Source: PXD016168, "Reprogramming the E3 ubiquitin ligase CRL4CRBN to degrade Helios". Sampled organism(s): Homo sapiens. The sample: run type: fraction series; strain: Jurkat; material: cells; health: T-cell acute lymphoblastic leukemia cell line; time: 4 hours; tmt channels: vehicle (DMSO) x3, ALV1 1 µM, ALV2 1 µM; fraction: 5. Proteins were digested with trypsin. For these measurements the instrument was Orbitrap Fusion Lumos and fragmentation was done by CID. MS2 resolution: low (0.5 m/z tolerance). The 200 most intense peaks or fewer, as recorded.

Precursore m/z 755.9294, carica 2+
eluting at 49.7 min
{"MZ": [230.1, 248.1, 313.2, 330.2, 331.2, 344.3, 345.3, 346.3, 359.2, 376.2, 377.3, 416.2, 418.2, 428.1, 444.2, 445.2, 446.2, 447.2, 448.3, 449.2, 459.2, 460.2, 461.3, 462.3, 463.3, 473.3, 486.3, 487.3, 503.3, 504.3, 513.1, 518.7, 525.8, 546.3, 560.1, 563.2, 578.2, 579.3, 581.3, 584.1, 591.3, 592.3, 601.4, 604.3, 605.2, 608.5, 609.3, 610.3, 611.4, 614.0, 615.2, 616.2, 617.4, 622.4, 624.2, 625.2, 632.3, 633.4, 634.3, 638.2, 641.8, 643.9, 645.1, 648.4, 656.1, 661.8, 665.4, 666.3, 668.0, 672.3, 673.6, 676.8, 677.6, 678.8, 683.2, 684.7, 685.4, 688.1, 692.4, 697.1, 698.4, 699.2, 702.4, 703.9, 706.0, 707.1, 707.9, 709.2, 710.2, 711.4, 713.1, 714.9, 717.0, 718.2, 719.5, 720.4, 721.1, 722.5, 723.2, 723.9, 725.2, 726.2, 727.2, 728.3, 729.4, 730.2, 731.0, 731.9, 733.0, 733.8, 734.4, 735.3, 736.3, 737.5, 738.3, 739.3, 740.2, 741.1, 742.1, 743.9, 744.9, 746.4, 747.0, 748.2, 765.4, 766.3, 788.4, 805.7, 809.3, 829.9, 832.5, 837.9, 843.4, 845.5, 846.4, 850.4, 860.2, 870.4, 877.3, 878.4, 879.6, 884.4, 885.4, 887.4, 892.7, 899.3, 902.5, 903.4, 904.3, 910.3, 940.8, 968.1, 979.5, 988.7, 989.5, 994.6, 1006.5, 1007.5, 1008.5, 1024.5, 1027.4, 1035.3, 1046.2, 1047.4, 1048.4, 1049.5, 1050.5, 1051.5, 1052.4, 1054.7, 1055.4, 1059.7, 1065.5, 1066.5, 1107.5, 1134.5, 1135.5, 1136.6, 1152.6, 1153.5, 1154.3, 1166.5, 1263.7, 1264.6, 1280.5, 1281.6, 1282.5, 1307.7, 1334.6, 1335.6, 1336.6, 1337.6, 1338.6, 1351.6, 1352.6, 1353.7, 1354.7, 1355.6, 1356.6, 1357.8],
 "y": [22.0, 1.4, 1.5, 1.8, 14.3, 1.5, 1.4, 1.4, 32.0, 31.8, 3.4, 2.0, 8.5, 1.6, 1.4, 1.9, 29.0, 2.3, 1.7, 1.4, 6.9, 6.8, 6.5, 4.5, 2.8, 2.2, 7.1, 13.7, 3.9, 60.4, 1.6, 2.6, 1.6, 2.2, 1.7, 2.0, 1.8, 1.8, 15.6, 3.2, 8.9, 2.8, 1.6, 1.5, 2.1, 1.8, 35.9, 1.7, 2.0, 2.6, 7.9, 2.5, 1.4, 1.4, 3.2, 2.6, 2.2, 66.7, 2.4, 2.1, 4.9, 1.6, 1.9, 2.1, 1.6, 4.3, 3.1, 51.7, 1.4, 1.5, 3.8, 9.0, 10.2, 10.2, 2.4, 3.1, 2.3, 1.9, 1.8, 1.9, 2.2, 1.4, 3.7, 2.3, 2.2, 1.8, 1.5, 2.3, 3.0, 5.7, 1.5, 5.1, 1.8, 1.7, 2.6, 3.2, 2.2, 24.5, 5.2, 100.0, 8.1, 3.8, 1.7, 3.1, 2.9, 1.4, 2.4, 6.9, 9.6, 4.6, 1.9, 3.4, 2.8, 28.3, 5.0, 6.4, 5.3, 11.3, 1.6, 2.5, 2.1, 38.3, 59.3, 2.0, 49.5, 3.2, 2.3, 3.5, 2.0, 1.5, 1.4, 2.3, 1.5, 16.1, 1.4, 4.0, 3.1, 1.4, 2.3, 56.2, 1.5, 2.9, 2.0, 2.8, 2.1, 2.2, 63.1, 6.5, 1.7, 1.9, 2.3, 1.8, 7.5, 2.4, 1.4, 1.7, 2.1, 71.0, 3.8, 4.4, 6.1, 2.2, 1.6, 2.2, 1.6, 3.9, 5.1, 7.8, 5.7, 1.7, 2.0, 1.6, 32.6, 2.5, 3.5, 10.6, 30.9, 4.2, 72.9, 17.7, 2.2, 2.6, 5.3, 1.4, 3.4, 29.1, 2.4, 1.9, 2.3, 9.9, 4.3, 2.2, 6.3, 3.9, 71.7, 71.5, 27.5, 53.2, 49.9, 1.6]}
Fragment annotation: 376.2 (y1), 504.3 (y2), 633.4 (y3), 746.4 (y4), 845.5 (y5), 902.5 (y6), 1065.5 (y7), 1152.6 (y8), 359.2 (b1), 446.2 (b2), 609.3 (b3), 666.3 (b4), 765.4 (b5), 878.4 (b6), 1007.5 (b7), 1135.5 (b8), 486.3 (y2-H2O), 487.3 (y2-NH3), 1134.5 (y8-H2O), 591.3 (b3-H2O), 648.4 (b4-H2O), 331.2 (a1), 418.2 (a2), 581.3 (a3), 747.0 (parent-H2O 2+), 377.3 (y1 iso1), 447.2 (b2 iso1), 592.3 (b3-H2O iso1), 610.3 (b3 iso1), 634.3 (y3 iso1), 766.3 (b5 iso1), 846.4 (y5 iso1), 879.6 (b6 iso1), 903.4 (y6 iso1), 1008.5 (b7 iso1), 1066.5 (y7 iso1), 1136.6 (b8 iso1), 1153.5 (y8 iso1)
Call: (tmt)-ESYGVIEQK(tmt)
Assignment confidence: 99%
Precursor mass error: -0.1 ppm; Share of listed intensity explained: 50%; Cleavages seen: 8 of 8; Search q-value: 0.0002; Taxon: Homo sapiens; Observed mass: 1509.844 Da